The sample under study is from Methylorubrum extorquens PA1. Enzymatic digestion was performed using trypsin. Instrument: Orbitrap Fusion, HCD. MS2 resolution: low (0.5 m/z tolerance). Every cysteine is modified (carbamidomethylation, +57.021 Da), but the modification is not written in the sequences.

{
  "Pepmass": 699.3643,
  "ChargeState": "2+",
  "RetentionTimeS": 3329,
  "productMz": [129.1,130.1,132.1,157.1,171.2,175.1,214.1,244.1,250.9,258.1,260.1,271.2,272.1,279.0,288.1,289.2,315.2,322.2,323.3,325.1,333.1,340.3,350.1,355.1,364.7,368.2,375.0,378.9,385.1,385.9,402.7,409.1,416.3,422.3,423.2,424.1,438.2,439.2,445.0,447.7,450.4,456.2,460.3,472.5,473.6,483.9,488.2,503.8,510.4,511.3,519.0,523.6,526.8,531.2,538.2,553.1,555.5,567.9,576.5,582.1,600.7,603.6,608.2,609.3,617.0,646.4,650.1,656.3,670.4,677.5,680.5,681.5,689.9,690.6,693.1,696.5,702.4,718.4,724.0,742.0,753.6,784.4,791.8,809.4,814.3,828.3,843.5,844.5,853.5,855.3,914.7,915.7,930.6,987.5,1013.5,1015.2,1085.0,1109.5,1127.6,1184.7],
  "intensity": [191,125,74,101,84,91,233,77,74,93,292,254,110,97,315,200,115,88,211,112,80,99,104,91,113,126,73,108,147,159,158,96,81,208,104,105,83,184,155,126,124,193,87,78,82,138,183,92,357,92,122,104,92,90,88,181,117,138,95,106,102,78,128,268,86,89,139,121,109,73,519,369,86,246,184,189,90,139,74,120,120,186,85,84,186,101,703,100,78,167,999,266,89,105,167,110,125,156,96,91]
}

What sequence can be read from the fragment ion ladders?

At charge 2+, a precursor m/z of 699.3643 gives a neutral mass of 1396.714 Da.

y series from the C-terminal end, starting value H2O + H+ (19.018):
y1 175.1: +156.1 = R
y2 322.2: +147.1 = F
y4 510.4: +188.2 = a gap that fits G + M, or S + T (order open)
y5 609.3: +98.9 = V
y6 680.5: +71.2 = A
y7 843.5: +163.0 = Y
y8 914.7: +71.2 = A
y9 1013.5: +98.8 = V
y10 1127.6: +114.1 = N
y11 1184.7: +57.1 = G
Last y -> MH+ (whole peptide): 213.0 = a gap that fits G + R, or N + V (order open)

b ions in order from the N-terminus, measured from a proton (1.007):
b2 214.1: +213.1 = a gap that fits G + R, or N + V (order open)
b3 271.2: +57.1 = G
b4 385.1: +113.9 = N
b 718.4: +333.3 = a gap that fits F + W, or M(+15.99) + W (order open)

Sequence with mass gaps: [213.1]GNVAYAV[188.2]FR.

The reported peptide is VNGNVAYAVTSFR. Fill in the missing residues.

VN accounts for the 213.1 gap (calc. 213.111).
TS accounts for the 188.2 gap (calc. 188.080).
Total: 1396.710 Da calculated, 1396.714 Da from the precursor.

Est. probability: 0.99
Fragment annotation:
175.1 → y1
322.2 → y2
510.4 → y4
609.3 → y5
680.5 → y6
843.5 → y7
914.7 → y8
1013.5 → y9
1127.6 → y10
1184.7 → y11
650.1 → y12++
214.1 → b2
271.2 → b3
385.1 → b4
718.4 → b7
157.1 → y1-H2O
368.2 → b4-NH3
538.2 → b6-NH3
456.2 → a5
555.5 → b6 or y10-H2O++
690.6 → precursor-H2O++
511.3 → y4 M+1
844.5 → y7 M+1
915.7 → y8 M+1